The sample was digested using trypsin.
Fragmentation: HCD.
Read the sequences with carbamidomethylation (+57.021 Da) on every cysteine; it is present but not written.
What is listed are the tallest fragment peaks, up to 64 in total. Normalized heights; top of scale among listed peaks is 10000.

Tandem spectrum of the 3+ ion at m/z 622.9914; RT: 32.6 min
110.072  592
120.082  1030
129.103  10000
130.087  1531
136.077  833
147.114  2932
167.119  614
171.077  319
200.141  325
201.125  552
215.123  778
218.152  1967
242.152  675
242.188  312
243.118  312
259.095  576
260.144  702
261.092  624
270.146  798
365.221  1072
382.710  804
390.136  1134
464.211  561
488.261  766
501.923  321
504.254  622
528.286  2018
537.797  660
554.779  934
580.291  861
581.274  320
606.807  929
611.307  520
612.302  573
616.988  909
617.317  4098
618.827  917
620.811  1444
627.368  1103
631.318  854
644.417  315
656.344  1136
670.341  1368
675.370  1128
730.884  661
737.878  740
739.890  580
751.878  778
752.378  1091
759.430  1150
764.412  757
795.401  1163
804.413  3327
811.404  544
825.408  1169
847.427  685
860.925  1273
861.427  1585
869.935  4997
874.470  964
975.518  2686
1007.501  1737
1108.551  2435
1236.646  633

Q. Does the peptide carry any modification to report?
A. No modification to report.

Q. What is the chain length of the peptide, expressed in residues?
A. 16 amino acid residues.

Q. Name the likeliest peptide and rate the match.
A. KMEELKTGGEHVYFAK
How sure: very high, 99%

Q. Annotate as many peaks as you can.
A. 147.11 (y1) | 218.15 (y2) | 365.22 (y3) | 528.29 (y4) | 764.41 (y6) | 382.71 (y6 2+) | 1007.50 (y9) | 504.25 (y9 2+) | 1108.55 (y10) | 554.78 (y10 2+) | 1236.65 (y11) | 618.83 (y11 2+) | 675.37 (y12 2+) | 739.89 (y13 2+) | 804.41 (y14 2+) | 869.94 (y15 2+) | 580.29 (y15 3+) | 260.14 (b2) | 631.32 (b5) | 620.81 (b11 2+) | 670.34 (b12 2+) | 751.88 (b13 2+) | 825.41 (b14 2+) | 860.93 (b15 2+) | 129.10 (y1-H2O) | 130.09 (y1-NH3) | 200.14 (y2-H2O) | 201.13 (y2-NH3) | 730.88 (y13-H2O 2+) | 795.40 (y14-H2O 2+) | 861.43 (y15-NH3 2+) | 243.12 (b2-NH3) | 616.99 (precursor-H2O 3+) | 617.32 (precursor-NH3 3+) | 242.19 (LK internal) | 259.10 (EE internal) | 261.09 (ME internal) | 390.14 (MEE internal) | 110.07 (H immonium) | 120.08 (F immonium) | 136.08 (Y immonium) | 752.38 (b13 2+ M+1)